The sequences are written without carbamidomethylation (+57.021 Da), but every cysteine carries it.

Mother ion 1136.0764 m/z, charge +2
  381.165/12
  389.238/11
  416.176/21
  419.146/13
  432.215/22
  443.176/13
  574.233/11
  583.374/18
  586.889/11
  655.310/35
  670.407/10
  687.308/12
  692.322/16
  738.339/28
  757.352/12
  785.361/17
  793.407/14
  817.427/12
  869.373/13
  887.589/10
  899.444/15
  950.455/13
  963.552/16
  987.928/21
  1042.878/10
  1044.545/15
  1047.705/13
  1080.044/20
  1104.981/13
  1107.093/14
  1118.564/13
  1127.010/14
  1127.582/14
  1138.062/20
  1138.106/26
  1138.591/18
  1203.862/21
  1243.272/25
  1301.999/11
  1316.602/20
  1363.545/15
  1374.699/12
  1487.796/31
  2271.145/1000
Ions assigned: parent at 2271.145, b6 at 655.310, y13 at 1487.796, y9 at 1044.545, parent-NH3^2+ at 1127.582, y12 at 1374.699, y3 at 389.238
Top hit: LPPMSEELSDKIDDLAQEIK - 90%
PTMs: none | Molecular formula: C98H163N23O36S | Calculated mass: 2270.1352 Da | Precursor mass error: +1.4 ppm | Intensity explained: 66% | Bond coverage: 5 of 19 | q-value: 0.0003 | Organism: Mus musculus | Order not fixed by the main ion series: L1-E6, S9-K11, I12-Q17, E18-K20

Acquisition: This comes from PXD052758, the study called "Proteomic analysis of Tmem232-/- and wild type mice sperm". Species sampled: Mus musculus. Conditions of this sample: material: sperm from caudal epididymis; time: 8 weeks old; multiplexed genotypes: Tmem232 knockout and wild type. Proteolysis: trypsin. Data were collected on timsTOF Pro. Peaks come from MaxQuant's processed lists, in which most multiply charged fragments are given as 1+.